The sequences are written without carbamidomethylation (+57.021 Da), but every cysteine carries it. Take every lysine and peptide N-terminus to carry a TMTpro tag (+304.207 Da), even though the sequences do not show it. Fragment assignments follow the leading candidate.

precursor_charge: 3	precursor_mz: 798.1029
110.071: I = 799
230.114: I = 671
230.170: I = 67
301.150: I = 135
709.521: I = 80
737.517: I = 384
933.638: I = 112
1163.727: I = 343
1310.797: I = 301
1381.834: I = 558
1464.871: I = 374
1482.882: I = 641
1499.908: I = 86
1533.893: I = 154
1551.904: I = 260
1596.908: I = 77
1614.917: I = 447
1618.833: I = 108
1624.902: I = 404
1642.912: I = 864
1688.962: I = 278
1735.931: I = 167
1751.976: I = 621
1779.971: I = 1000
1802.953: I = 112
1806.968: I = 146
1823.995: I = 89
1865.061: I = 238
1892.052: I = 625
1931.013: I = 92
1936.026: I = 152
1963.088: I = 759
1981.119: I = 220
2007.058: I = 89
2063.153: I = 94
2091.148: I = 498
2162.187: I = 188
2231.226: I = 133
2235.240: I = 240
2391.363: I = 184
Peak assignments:
* 230.114 = y(2) +PN
* 301.150 = y(3) +A
* 737.517 = b(1) +K
* 933.638 = b(3) +PV
* 1163.727 = b(5) +TE
* 1310.797 = b(6) +F
* 1381.834 = b(7) +A
* 1482.882 = b(8) +T
* 1642.912 = b(9) +C
* 1779.971 = b(10) +H
* 1464.871 = b(8)-H2O
* 1624.902 = b(9)-H2O
* 709.521 = a(1)
* 1614.917 = a(9)
* 1751.976 = a(10)
* 110.071 = Imm-H
Top hit: KPVTEFATCHLAQAPN
P(correct): 99%
Other possibilities: none found
Modified residues: only the fixed ones
Chemical formula: C94[13C]14H172N24[15N]4O30S
Calculated monoisotopic mass: 2391.2866 Da
Precursor error: +0.1 ppm
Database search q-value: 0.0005
Observed mass: 2391.287 Da

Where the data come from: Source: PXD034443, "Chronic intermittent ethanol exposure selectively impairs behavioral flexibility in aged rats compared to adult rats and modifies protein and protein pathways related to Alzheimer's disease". The sample under study is from Rattus norvegicus. Sample conditions: material: hippocampus; time: young adult (8 weeks old at start); tmt mix: ethanol gavage and water gavage rats; fraction: 9. Peptides were produced with trypsin as the protease. Mass spectrometer used: Q Exactive HF.